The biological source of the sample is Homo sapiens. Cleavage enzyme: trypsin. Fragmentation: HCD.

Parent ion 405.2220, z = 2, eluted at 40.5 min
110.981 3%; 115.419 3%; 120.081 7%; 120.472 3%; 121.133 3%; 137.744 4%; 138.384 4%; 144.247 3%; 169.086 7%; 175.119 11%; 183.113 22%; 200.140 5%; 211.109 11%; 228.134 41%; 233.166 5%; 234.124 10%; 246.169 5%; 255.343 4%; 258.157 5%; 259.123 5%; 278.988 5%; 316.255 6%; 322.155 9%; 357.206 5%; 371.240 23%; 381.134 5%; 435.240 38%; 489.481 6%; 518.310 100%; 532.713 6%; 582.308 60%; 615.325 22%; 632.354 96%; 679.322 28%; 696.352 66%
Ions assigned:
175.12 y1
322.16 y2
435.24 y3
582.31 y4
696.35 y5
228.13 b2
258.16 y2-64
371.24 y3-64
518.31 y4-64
632.35 y5-64
679.32 y5-17
211.11 b2-17
200.14 a2
120.08 F immonium
ID: INFLM[+15.9949]R
Confidence in the match: 99%
Alternative assignments: none found
PTMs: oxidation on M5; Precursor error: +3.6 ppm; Matched intensity: 79%; Cleavages seen: 5 of 5; Protein: Small ribosomal subunit protein bS21m (MRPS21, P82921); Position in protein: 72-77